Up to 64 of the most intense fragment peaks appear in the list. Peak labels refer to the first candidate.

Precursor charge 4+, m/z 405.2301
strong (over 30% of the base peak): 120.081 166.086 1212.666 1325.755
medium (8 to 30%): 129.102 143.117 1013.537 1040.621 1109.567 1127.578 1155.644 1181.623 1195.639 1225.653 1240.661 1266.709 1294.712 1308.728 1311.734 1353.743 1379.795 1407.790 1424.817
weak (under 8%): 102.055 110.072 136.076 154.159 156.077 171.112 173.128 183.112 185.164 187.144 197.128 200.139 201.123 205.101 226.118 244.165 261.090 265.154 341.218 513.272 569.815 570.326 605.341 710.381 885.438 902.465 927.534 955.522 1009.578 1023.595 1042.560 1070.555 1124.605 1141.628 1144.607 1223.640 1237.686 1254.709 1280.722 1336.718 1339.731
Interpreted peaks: 166.086: y1 +F | 265.154: y2 +V | 171.112: b2 +GL | 885.438: b8 | 1013.537: b9 +K | 1127.578: b10 +N | 1240.661: b11 +I | 1353.743: b12 +L | 1109.567: b10-18 | 1223.640: b11-17 | 1336.718: b12-17 | 143.117: a2 | 1212.666: a11 | 1325.755: a12 | 341.218: internal NIL | 102.055: E immonium | 120.081: F immonium
Best match: GLDKREGEKNILVF
Conf.: firm
Competing matches: none close
Chemical formula: C72H120N20O22; Theoretical neutral mass: 1616.8886 Da; Mass error: +1.7 ppm; Bond coverage: 7 of 13; Organism: Mus musculus; Residues whose order the peaks leave open: G1-L2, D3-E8

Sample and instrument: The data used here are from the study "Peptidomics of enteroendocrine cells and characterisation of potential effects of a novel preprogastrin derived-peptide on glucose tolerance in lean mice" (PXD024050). In terms of species, the sample is from Mus musculus. Take into account that no protease digestion was applied to these peptides. The instrument used was Q Exactive.